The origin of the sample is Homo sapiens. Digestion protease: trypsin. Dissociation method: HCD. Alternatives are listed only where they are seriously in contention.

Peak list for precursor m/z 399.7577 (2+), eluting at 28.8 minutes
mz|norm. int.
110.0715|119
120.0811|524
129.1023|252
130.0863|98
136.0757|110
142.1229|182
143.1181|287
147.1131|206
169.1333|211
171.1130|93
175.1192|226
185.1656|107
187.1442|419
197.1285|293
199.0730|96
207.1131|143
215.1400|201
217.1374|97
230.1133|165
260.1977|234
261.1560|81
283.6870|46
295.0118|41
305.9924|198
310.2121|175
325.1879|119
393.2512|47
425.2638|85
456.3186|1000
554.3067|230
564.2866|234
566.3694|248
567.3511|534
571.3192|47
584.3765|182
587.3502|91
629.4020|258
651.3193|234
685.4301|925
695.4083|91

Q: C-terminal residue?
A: Lysine [K].

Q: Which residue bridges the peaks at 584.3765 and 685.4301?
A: The match is threonine (T): gap 101.0536, residue mass 101.0477.

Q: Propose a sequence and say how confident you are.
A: ITQPVLK
Certainty: very high, 99%

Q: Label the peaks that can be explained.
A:
- 456.3186: y4
- 685.4301: y6
- 567.3511: y5-17
- 187.1442: a2
- 197.1285: b2-18
- 129.1023: y1-18
- 260.1977: y2
- 147.1131: y1
- 215.1400: b2
- 584.3765: y5
- 310.2121: int PVL
- 230.1133: int TQ
- 325.1879: b3-18
- 130.0863: y1-17

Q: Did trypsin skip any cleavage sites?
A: There are none.

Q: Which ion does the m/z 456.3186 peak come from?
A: The signal at m/z 456.3186 is annotated y4: the last 4 residues (PVLK), charge 1+.

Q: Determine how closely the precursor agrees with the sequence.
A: The m/z should be 399.7578 in theory, so the error is -0.3 ppm.